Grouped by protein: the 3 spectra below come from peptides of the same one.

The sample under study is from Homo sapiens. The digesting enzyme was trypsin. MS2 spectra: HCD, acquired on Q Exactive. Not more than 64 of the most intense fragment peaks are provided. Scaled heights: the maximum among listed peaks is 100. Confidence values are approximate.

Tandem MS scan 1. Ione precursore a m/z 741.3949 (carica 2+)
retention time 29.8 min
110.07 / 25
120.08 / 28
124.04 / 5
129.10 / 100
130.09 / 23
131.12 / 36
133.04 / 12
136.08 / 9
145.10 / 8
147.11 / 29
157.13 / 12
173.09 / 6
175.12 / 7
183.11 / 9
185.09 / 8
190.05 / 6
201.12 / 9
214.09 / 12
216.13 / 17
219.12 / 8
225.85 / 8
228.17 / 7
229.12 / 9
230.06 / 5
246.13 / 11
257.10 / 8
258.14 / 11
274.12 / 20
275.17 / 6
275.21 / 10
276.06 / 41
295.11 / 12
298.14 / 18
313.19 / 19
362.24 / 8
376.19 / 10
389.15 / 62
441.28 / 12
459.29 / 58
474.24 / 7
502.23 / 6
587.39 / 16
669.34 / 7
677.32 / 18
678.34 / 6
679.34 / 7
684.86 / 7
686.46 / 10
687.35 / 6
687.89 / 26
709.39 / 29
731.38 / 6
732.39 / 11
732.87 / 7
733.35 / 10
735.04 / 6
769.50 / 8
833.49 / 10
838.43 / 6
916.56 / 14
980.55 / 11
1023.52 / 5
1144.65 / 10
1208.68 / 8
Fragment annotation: 120.08 (imm. F); 129.10 (y1-H2O+); 130.09 (y1-NH3+); 133.04 (imm. C(cam)); 147.11 (y1+); 246.13 (a2+); 274.12 (b2+); 275.21 (y2+); 313.19 (internal KPS); 362.24 (y3+); 376.19 (internal DLF); 389.15 (b3+); 441.28 (y4-H2O+); 459.29 (y4+); 474.24 (a4+); 502.23 (b4+); 587.39 (y5+); 684.86 (y11++); 686.46 (y6+); 709.39 (p-CH4SO++); 732.39 (p-H2O++); 732.87 (p-NH3++); 833.49 (y7+); 916.56 (y8-CH4SO+); 980.55 (y8+); 1023.52 (b8+); 1208.68 (y10+)
Best match: LC[Carbamidomethyl]DLFM[Oxidation]VKPSKK (99%)

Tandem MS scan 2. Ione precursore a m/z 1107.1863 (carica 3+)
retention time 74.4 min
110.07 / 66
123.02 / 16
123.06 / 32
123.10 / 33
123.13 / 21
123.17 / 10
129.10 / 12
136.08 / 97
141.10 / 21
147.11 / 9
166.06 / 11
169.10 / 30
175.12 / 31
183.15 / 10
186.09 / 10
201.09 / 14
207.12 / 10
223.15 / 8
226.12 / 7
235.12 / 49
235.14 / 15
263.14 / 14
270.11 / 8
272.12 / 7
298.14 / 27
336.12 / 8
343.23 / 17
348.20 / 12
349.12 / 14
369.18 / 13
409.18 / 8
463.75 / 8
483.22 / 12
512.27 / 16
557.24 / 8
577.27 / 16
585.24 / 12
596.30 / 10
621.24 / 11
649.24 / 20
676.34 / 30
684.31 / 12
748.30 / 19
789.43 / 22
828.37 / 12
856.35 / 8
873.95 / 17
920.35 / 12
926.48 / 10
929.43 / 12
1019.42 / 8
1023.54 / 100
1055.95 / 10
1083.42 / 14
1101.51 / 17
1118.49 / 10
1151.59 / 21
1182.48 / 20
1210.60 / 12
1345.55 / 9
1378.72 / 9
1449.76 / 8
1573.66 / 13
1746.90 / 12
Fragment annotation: 110.07 (imm. H); 136.08 (imm. Y); 141.10 (internal PA-CO); 169.10 (internal PA); 175.12 (y1+); 186.09 (internal AN); 201.09 (internal AE); 207.12 (internal PH-CO); 226.12 (internal QP); 235.12 (internal PH); 235.14 (internal YV-CO); 263.14 (internal YV); 272.12 (internal VGD); 298.14 (internal EPA); 336.12 (internal GDY); 348.20 (internal PHI); 349.12 (b3+); 369.18 (internal PAEA); 463.75 (y7++); 483.22 (internal PAEAN); 512.27 (y8++); 577.27 (y4+); 585.24 (b5-CH4SO+); 596.30 (internal PAEANL); 621.24 (a5+); 649.24 (b5+); 676.34 (y5+); 684.31 (b6-CH4SO+); 748.30 (b6+); 789.43 (y6+); 856.35 (b8-CH4SO+); 873.95 (y15++); 920.35 (b8+); 926.48 (y7+); 1019.42 (b9-CH4SO+); 1023.54 (y8+); 1083.42 (b9+); 1101.51 (p-NH3+++); 1118.49 (b10-CH4SO+); 1151.59 (y9+); 1182.48 (b10+); 1345.55 (b11+); 1378.72 (y11+); 1449.76 (y12+); 1573.66 (b13+); 1746.90 (y15+)
Best match: NSM[Oxidation]YHVGDYVYVEPAEANLQPHIVC[Carbamidomethyl]IER (99%)

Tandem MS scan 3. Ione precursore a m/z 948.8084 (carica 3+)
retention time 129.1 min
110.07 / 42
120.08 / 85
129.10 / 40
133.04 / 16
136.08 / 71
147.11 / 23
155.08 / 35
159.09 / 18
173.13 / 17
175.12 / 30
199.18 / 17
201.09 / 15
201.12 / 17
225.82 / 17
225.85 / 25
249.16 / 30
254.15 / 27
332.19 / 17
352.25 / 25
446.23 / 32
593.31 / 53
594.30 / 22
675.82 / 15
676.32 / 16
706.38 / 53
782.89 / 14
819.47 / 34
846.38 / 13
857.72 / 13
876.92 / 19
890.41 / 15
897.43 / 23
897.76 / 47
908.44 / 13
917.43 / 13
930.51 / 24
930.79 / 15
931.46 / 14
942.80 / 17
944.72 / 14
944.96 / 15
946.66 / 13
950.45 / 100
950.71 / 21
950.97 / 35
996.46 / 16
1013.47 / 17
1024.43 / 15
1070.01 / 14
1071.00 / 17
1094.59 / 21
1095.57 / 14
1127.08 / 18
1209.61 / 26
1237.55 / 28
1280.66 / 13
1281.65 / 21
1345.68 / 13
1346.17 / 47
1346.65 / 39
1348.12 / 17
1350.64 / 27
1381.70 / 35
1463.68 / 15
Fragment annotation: 120.08 (imm. F); 129.10 (y1-H2O+); 136.08 (imm. Y); 147.11 (y1+); 201.12 (y2-NH3+); 332.19 (y3+); 446.23 (y4+); 593.31 (y5+); 675.82 (b11++); 676.32 (b11++ 13C); 706.38 (y6+); 782.89 (b13++); 819.47 (y7+); 930.51 (y8-NH3+); 942.80 (p-H2O+++); 1013.47 (b17++); 1024.43 (b8+); 1070.01 (b18++); 1094.59 (y9+); 1209.61 (y10+); 1237.55 (b10+); 1280.66 (y11+); 1350.64 (b11+); 1381.70 (y12+)
Best match: LKMEEYDDVNLLTADFQLLFNNAK (99%)

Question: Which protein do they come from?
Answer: Protein polybromo-1 (PBRM1, Q86U86).